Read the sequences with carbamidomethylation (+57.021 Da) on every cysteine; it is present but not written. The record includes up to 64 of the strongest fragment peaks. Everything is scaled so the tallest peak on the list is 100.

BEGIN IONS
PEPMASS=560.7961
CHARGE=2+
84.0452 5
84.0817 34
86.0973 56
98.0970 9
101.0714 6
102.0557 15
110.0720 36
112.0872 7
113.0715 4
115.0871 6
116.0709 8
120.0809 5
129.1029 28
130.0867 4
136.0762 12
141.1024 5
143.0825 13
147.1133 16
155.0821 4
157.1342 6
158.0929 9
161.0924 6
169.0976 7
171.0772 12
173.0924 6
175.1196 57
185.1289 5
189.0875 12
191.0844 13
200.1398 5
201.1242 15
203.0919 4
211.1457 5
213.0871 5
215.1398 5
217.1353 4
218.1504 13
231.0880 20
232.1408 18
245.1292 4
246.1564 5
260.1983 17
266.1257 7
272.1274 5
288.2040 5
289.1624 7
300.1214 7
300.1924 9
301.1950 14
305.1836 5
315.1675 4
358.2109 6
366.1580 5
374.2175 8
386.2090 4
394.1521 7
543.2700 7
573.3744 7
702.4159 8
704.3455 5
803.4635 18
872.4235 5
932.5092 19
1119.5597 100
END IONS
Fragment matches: y1 (175.1196); y2 (288.2040); y5 (573.3744); y6 (702.4159); y7 (803.4635); y8 (932.5092); b2 (189.0875); y1-NH3 (158.0929); b2-H2O (171.0772); b3-H2O (300.1214); a2 (161.0924); imm(E-H2O) (84.0452); imm(L/I) (86.0973); imm(E) (102.0557); imm(R-NH3) (112.0872)
Peptide: STETETALLR - 99%
Mods: none
Mass error: +0.4 ppm
Explained intensity: 31%
Backbone bonds with an ion: 6 of 9
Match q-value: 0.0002
Protein: Bacterial regulatory protein, LuxR family (SRIMR7_41455, A0ABY3ZE89)
Location: 23-32
Organism: Streptomyces rimosus
Order not fixed by the main ion series: S1-T2, T6-L8

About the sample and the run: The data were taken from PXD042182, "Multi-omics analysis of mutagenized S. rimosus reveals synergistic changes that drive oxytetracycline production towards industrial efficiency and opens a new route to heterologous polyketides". organism=Streptomyces rimosus subsp. rimosus. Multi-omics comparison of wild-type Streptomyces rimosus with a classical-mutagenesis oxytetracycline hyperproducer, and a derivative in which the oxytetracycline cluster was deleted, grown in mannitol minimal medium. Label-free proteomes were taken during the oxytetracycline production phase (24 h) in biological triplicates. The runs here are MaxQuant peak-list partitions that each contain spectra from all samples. Glass-bead lysis in ammonium bicarbonate, trifluoroethanol, DTT/iodoacetamide, trypsin digestion, SepPak cleanup; nanoLC C18 67 min gradient on Q Exactive Plus, data-dependent top 10 HCD; MaxQuant label-free quantification. Conditions of this sample: material: cells. Proteins were digested with trypsin. Fragment peaks have been charge-reduced to 1+ wherever their charge could be determined.